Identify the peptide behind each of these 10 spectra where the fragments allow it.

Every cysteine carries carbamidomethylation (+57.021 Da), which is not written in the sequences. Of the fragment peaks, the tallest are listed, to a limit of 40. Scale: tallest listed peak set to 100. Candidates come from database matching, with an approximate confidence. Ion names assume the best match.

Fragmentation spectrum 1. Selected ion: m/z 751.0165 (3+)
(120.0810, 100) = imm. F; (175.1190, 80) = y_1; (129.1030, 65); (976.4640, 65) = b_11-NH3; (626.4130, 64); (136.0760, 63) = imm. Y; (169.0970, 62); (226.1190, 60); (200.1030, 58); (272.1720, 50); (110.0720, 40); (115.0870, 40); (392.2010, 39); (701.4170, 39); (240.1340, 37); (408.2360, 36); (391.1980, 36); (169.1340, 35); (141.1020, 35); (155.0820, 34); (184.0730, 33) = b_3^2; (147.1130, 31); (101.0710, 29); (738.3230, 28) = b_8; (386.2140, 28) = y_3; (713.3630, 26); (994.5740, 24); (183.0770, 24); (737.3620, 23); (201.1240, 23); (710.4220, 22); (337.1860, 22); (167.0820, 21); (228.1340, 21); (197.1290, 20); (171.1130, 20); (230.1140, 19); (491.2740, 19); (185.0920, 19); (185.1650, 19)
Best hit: KAS[+79.9663]VGGSAIAAALPGFGYS[+79.9663]PNR, probability 30% / KASVGGS[+79.9663]AIAAALPGFGYS[+79.9663]PNR, probability 25%
The doubt is over which residue is modified.

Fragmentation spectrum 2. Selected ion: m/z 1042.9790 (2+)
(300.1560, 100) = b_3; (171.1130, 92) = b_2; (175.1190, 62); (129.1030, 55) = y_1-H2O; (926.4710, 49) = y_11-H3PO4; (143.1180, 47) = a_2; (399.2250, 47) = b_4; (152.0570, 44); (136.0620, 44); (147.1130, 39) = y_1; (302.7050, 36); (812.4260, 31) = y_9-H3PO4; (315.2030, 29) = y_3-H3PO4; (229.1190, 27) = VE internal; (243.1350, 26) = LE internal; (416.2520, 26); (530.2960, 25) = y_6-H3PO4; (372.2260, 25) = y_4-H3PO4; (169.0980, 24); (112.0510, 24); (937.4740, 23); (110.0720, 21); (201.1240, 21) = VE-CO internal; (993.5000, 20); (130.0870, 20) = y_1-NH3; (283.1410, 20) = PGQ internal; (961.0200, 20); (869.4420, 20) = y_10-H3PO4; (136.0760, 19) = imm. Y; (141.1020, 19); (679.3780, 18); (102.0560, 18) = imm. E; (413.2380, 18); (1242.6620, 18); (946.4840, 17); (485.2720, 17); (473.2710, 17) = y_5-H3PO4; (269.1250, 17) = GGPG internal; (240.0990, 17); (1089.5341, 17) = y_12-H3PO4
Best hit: AVEVLEEQYGGPGQGTGS[+79.9663]VK, probability 90% / AVEVLEEQYGGPGQGT[+79.9663]GSVK, probability 5%
The doubt is over which residue is modified.
Order not fixed by the main ion series: A1-V2, L5-V19

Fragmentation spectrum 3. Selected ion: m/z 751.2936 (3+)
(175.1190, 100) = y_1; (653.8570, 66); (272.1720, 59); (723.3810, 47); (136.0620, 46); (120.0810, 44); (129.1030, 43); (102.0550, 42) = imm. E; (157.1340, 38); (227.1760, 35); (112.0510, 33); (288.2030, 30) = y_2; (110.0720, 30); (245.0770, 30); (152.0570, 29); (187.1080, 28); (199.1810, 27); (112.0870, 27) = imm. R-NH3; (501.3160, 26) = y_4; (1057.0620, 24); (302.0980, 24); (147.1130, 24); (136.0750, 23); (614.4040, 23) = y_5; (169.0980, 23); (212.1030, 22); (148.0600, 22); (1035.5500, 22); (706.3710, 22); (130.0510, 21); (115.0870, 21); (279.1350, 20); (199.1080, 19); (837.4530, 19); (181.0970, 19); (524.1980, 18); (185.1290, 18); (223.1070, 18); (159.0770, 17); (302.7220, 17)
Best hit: QLSDDEDEAADS[+79.9663]S[+79.9663]DLNVLR, probability 45% / QLS[+79.9663]DDEDEAADS[+79.9663]SDLNVLR, probability 5% / QLS[+79.9663]DDEDEAADSS[+79.9663]DLNVLR, probability 5%
The doubt is over which residue is modified.

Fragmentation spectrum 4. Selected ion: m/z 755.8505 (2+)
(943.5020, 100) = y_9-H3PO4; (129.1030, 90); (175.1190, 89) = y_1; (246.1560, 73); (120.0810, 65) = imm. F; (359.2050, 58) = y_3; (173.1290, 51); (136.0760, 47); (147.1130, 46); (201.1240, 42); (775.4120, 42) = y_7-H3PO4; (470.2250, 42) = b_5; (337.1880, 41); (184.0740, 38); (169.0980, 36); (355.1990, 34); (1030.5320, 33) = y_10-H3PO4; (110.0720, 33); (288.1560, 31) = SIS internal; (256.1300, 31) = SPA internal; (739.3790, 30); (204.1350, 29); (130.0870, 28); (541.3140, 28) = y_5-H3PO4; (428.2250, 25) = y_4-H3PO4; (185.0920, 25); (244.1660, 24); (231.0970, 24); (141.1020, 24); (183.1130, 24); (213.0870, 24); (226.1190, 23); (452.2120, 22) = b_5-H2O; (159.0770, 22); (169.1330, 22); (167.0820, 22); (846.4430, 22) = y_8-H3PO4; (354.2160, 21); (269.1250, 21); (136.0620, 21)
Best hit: [-17.0265]-QASISPASFLS[+79.9663]PSR, probability 98%
Order not fixed by the main ion series: Q1-S5, P6-S11, P12-S13

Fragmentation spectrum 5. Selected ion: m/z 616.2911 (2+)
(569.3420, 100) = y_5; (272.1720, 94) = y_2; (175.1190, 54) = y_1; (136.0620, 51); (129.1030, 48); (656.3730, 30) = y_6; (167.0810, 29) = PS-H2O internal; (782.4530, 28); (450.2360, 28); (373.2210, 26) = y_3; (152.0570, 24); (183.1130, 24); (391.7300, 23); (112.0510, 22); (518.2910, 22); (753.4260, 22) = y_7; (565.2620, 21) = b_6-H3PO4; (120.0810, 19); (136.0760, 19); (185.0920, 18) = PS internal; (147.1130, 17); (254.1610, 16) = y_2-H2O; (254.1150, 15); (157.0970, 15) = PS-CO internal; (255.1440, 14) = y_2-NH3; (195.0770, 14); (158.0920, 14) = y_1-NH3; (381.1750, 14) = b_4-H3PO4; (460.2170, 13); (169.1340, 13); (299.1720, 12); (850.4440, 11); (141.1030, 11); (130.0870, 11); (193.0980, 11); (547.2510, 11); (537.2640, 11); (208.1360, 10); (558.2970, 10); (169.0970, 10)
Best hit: [-17.0265]-QSLS[+79.9663]PSPVTPR, probability 90% / [-17.0265]-QS[+79.9663]LSPSPVTPR, probability 5%
The doubt is over which residue is modified.
Order not fixed by the main ion series: Q1-S4, P7-V8

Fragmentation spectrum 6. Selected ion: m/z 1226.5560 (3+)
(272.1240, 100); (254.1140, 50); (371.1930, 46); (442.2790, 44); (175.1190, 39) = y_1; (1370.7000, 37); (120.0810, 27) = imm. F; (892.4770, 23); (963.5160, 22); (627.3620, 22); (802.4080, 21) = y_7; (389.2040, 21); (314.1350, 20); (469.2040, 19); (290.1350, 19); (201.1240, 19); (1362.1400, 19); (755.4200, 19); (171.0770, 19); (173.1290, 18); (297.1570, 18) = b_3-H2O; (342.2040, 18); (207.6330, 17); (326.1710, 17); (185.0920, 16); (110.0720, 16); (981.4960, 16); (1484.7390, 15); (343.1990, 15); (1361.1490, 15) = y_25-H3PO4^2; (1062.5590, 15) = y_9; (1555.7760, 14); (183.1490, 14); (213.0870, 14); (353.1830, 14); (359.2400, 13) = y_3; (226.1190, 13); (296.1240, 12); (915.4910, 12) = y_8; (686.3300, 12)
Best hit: NVTMSPTQSPAQVPDTMS[+79.9663]PSAFNFFLAEQDLAR, probability 15% / NVTMSPTQS[+79.9663]PAQVPDTMSPSAFNFFLAEQDLAR, probability 15% / NVTMS[+79.9663]PTQSPAQVPDTMSPSAFNFFLAEQDLAR, probability 10% / LSSTYCGGETDSPGEYAVLLWNDEKHT[+79.9663]VVDVR, probability 10%

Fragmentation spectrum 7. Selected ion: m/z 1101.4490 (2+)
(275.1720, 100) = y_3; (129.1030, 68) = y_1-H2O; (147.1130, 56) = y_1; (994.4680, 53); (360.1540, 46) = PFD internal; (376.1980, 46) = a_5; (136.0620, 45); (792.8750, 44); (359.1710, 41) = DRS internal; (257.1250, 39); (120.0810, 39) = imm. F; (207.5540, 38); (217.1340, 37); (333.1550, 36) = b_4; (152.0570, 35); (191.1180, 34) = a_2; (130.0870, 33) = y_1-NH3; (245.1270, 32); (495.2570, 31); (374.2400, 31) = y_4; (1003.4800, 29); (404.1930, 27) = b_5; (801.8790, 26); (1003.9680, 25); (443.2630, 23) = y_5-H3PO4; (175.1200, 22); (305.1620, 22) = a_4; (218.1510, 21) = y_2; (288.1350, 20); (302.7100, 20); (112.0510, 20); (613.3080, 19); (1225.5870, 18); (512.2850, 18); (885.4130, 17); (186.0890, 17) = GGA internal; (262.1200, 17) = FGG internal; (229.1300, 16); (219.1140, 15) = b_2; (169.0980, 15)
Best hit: AFGGAPFDGS[+79.9663]DRSQTSS[+79.9663]VGAK, probability 20% / AFGGAPFDGSDRS[+79.9663]QTSS[+79.9663]VGAK, probability 20% / AFGGAPFDGSDRSQTS[+79.9663]S[+79.9663]VGAK, probability 15% / AFGGAPFDGSDRSQT[+79.9663]SS[+79.9663]VGAK, probability 10%
The doubt is over which residue is modified.

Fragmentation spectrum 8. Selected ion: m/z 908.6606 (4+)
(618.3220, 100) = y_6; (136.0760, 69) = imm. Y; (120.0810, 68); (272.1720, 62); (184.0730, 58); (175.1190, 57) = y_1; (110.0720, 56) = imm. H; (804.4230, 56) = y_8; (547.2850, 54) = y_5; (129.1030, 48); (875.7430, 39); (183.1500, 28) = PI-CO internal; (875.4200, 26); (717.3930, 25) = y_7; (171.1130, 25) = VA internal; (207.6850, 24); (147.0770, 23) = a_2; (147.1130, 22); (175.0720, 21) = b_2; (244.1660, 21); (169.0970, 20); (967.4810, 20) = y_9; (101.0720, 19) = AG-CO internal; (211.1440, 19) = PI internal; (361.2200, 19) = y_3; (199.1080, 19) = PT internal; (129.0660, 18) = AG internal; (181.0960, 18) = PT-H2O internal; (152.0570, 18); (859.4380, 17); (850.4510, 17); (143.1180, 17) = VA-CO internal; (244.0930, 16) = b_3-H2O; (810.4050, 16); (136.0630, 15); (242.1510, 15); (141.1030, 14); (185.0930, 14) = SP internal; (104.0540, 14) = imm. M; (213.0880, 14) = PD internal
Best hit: SSSSPDVVHGGS[+79.9663]PVGPIHEDNIMSPTYSVAGESVR, probability 30% / SSSSPDVVHGGSPVGPIHEDNIMS[+79.9663]PTYSVAGESVR, probability 10% / SSSS[+79.9663]PDVVHGGSPVGPIHEDNIMSPTYSVAGESVR, probability 10% / SSS[+79.9663]SPDVVHGGSPVGPIHEDNIMSPTYSVAGESVR, probability 5%
The doubt is over which residue is modified.

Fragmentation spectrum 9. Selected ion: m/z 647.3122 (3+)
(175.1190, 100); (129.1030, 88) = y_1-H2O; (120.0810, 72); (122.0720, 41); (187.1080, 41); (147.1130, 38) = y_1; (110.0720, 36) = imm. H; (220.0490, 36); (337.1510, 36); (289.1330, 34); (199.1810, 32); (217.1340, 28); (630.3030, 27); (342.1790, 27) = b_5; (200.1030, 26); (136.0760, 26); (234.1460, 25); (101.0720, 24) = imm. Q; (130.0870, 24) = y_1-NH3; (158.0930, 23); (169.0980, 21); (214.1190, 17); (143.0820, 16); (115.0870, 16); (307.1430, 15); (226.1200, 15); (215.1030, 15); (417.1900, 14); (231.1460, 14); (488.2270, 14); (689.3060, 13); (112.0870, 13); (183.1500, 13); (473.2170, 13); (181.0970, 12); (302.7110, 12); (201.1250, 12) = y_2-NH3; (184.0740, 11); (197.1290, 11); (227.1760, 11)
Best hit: GLGGGIM[+15.9949]DKEPEAQEGHAK, probability 60%

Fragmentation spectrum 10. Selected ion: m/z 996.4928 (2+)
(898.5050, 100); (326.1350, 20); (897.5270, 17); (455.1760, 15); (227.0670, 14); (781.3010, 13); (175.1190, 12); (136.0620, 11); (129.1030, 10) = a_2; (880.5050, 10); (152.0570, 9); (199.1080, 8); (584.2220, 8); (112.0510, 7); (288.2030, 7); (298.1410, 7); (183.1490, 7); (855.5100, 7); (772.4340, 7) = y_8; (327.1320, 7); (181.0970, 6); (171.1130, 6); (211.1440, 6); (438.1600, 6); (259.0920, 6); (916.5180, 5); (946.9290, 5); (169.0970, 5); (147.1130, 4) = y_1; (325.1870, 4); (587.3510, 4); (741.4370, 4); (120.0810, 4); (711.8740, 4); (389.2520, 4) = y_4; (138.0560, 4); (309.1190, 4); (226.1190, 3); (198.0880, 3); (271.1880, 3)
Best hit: VGVPTPINSSTS[+79.9663]PTANGGKK, probability 30% / VGVPTPINSS[+79.9663]TSPTANGGKK, probability 10% / VGVPTPINS[+79.9663]STSPTANGGKK, probability 5% / VGVPTPINSST[+79.9663]SPTANGGKK, probability 5%
The doubt is over which residue is modified.

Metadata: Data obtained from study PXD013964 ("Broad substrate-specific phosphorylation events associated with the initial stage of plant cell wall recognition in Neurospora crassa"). The sample was sourced from Neurospora crassa. Protein cleavage by trypsin. Tandem mass spectra were obtained on Q Exactive.